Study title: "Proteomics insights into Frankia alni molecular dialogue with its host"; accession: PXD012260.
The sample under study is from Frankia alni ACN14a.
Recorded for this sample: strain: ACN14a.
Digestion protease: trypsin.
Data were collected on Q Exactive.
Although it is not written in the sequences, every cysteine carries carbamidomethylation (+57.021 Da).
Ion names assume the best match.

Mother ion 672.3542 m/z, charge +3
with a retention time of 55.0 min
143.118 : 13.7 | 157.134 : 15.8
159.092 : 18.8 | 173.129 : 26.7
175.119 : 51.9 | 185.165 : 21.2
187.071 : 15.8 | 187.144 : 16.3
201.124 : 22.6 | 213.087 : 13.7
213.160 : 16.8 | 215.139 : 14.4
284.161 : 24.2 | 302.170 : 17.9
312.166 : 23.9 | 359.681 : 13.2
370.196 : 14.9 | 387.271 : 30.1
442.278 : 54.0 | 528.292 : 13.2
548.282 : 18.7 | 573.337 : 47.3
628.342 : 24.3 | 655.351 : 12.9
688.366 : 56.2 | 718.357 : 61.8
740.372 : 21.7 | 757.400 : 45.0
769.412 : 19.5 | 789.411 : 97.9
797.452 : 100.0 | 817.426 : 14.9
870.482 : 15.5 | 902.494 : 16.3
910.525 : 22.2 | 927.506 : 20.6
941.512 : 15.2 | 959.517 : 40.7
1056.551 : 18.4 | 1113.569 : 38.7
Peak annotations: y1+ (175.119); int(IV-CO) (185.165); int(GE) (187.071); int(LT-CO) (187.144); int(PD) (213.087); int(IV) (213.160); int(LT) (215.139); b6-H2O++ (370.196); y3+ (387.271); b4-NH3+ (528.292); b10-H2O++ (548.282); y5+ (573.337); b12-H2O++ (655.351); y6+ (688.366); b6-NH3+ (740.372); b6+ (757.400); y7+ (789.411); b7+ (870.482); y8+ (902.494); b8+ (927.506); y9-H2O+ (941.512); y9+ (959.517); b9+ (1056.551); b10+ (1113.569)
First choice: QFRLPDLGEGLTDADIVR (99%)
Chemical formula: C88H143N25O29; Precursor error: -3.8 ppm; Share of listed intensity explained: 59%; Bonds covered: 10 of 17; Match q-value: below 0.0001; Order not shown by the fragments: Q1-D6, A14-D15, I16-V17